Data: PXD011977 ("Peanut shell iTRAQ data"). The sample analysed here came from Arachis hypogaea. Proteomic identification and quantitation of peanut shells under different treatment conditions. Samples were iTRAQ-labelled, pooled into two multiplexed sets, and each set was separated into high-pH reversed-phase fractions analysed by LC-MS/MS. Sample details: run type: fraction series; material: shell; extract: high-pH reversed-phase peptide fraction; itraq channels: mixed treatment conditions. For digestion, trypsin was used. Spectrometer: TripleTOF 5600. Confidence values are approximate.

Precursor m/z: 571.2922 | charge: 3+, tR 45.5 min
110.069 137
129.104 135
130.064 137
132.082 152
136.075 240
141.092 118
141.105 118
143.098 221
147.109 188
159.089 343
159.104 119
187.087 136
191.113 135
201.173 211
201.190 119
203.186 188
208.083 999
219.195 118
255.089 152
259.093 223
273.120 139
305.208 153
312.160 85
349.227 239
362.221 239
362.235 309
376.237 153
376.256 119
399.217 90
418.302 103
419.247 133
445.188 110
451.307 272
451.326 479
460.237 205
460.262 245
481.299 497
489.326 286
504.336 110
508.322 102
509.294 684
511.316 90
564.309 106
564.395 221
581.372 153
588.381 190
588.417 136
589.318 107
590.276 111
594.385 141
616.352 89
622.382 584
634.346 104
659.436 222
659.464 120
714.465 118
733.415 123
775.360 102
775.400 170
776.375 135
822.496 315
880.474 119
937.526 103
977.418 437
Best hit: [+304.2054]-GFLISDWEGLDR
Estimated probability: 99%
Modifications: an iTRAQ 8-plex tag on the N-terminus
Calculated monoisotopic mass: 1710.8884 Da
Share of listed intensity explained: 29%
Bonds covered: 6 of 11
Measured neutral mass: 1710.855 Da
Stretches of unproven order: W7-R12
Assignments: 775.360 y(6), 977.418 y(8), 362.235 b(1), 509.294 b(2), 622.382 b(3), 822.496 b(5), 937.526 b(6), 273.120 y(2)-NH3, 481.299 a(2), 594.385 a(3), 159.089 imm. W, 305.208 intact tag